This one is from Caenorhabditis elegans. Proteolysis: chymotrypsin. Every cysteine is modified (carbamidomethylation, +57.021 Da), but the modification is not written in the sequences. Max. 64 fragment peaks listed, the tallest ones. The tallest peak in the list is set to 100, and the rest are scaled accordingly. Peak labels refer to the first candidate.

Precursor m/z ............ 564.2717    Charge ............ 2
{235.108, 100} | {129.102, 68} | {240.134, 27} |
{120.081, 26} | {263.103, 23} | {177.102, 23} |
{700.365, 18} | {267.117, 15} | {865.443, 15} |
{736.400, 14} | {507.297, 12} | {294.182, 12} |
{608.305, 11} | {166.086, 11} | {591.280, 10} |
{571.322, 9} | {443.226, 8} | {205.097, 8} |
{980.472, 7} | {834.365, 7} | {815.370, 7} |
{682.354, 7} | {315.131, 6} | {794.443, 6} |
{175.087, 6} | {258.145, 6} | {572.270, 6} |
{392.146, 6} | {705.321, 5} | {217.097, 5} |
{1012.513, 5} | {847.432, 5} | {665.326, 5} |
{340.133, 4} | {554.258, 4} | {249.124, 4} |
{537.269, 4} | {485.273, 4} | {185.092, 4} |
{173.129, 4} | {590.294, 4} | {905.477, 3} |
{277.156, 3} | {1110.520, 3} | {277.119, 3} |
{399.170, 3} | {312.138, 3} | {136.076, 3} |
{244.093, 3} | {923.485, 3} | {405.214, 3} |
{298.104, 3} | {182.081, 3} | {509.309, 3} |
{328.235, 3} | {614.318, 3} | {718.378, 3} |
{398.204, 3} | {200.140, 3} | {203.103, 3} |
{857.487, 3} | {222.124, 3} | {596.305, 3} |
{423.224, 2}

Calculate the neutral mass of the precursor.
1126.529 Da, which is the difference m/z − 1.00728 multiplied by 2.

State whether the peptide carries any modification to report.
No modifications to list.

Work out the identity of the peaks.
{"y(1) +F": 166.086, "y(2) +K": 294.182, "y(3) +E": 423.224, "y(4) +N": 537.269, "y(5) +A": 608.305, "y(6) +K": 736.400, "y(7) +E": 865.443, "y(8) +F": 1012.513, "b(2) +DF": 263.103, "b(3) +E": 392.146, "b(5) +KA": 591.280, "b(6) +N": 705.321, "b(7) +E": 834.365, "y(2)-NH3": 277.156, "y(3)-H2O": 405.214, "y(5)-H2O": 590.294, "y(7)-H2O": 847.432, "a(2)": 235.108, "internal KA": 200.140, "internal EK-H2O": 240.134, "internal NE": 244.093, "internal FE-CO": 249.124, "internal EK": 258.145, "internal FE": 277.119, "internal ANE": 315.131, "internal EKAN": 443.226, "Imm-F": 120.081}

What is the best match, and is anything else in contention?
- DFEKANEKF 0.99